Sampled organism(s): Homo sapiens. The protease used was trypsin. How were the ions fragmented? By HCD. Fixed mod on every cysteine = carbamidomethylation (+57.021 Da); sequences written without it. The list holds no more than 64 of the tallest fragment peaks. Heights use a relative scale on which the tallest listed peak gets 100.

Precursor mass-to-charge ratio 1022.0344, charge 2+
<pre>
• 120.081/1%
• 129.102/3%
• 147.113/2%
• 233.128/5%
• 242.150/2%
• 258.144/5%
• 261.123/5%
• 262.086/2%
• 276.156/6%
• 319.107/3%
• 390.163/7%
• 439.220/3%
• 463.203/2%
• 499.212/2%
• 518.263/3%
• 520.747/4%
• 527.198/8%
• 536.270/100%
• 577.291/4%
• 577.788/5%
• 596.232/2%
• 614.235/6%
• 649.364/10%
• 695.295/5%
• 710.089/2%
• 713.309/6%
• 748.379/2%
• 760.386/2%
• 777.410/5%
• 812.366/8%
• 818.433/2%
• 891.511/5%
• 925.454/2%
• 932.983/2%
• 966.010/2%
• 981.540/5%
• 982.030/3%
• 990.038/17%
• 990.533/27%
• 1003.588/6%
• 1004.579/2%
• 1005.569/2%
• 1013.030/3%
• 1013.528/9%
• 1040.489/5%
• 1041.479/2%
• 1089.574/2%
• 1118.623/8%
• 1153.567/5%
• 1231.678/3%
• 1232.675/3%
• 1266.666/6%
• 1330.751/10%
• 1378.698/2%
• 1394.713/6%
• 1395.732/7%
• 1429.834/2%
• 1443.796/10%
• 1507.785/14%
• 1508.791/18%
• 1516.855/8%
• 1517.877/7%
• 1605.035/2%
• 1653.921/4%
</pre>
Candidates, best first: {"NM(+15.99)GAHSVVLDLLQIPYEK": "near certain, 99%"}
Molecular formula: C91H147N23O28S; Precursor error: +1.8 ppm; Explained intensity: 89%; Bond coverage: 16 of 17; Source protein: Inositol 1,4,5-trisphosphate-gated calcium channel ITPR2 (ITPR2, Q14571); Species: Homo sapiens
Fragment assignments:
y(1)-H2O	129.102
y(1)	147.113
int(PY-CO)	233.128
int(LQ)	242.150
y(2)-H2O	258.144
int(PY)	261.123
b(2)	262.086
y(2)	276.156
b(3)	319.107
y(3)	439.220
b(5)-CH4SO	463.203
a(5)	499.212
y(4)-H2O	518.263
b(10) 2+	520.747
b(5)	527.198
y(4)	536.270
b(11) 2+	577.291
b(11) 2+ iso1	577.788
b(6)-H2O	596.232
b(6)	614.235
y(5)	649.364
b(7)-H2O	695.295
b(7)	713.309
b(8)-CH4SO	748.379
y(6)-NH3	760.386
y(6)	777.410
b(8)	812.366
y(16) 2+	891.511
b(9)	925.454
precursor-CH4SO 2+	990.038
precursor-CH4SO 2+ iso1	990.533
y(8)	1003.588
precursor-H2O 2+	1013.030
precursor-NH3 2+	1013.528
b(10)	1040.489
b(11)-CH4SO	1089.574
y(9)	1118.623
b(11)	1153.567
y(10)	1231.678
y(10) iso1	1232.675
b(12)	1266.666
y(11)	1330.751
b(13)	1394.713
y(12)	1429.834
b(14)-CH4SO	1443.796
b(14)	1507.785
b(14) iso1	1508.791
y(13)	1516.855
y(14)	1653.921